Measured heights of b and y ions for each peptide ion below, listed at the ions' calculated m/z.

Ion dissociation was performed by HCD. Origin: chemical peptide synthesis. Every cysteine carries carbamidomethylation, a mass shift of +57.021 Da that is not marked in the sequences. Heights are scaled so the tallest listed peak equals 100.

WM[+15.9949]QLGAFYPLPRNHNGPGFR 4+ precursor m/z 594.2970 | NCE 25
175.119	1	y1
334.122	4	b2
454.578	21	y12 3+
462.181	2	b3
508.932	4	y13 3+
533.283	5	y5
557.955	2	y14 3+
575.265	4	b4
576.294	25	y10 2+
600.641	4	y16 3+
632.837	5	y11 2+
638.336	2	y17 3+
681.022	6	y18 3+
681.363	100	y12 2+
703.323	10	b6
730.034	10	y19 3+
762.895	11	y13 2+
836.429	3	y14 2+
850.392	16	b7
900.458	7	y16 2+
1013.455	2	b8

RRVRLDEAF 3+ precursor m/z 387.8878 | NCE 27
157.108	2	b2 2+
166.086	82	y1
237.123	7	y2
284.693	5	b4 2+
341.235	4	b5 2+
366.166	2	y3
398.749	100	b6 2+
463.270	51	b7 2+
498.789	65	b8 2+
849.446	1	y7

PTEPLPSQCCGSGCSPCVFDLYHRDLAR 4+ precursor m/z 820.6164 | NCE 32
175.119	19	y1
199.108	18	b2
246.156	3	y2
328.150	62	b3
359.240	33	y3
384.217	2	y6 2+
425.203	33	b4
465.749	2	y7 2+
474.267	8	y4
522.291	38	y8 2+
538.287	100	b5
554.612	18	y13 3+
579.804	5	y9 2+
583.623	3	y14 3+
635.340	5	b6
653.339	17	y10 2+
702.873	13	y11 2+
722.372	8	b7
757.335	3	y19 3+
782.888	15	y12 2+
810.678	5	y20 3+
831.414	92	y13 2+
850.430	14	b8
874.930	48	y14 2+
882.375	2	y22 3+
914.726	29	y23 3+
954.946	20	y15 2+
983.457	60	y16 2+
1010.461	5	b9
1026.973	29	y17 2+
1043.574	16	y8
1055.483	72	y18 2+
1135.499	39	y19 2+
1170.492	2	b10
1215.514	30	y20 2+
1227.513	2	b11
1279.543	2	y21 2+
1314.545	3	b12
1323.059	4	y22 2+

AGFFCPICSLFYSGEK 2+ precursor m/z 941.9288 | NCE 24
276.134	19	b3
420.209	6	y4
423.203	13	b4
583.233	19	b5
583.272	6	y5
650.816	12	y11 2+
730.831	32	y12 2+
793.370	9	b7
804.365	8	y13 2+
930.457	8	y8
1090.487	11	y9
1300.624	100	y11
1460.655	24	y12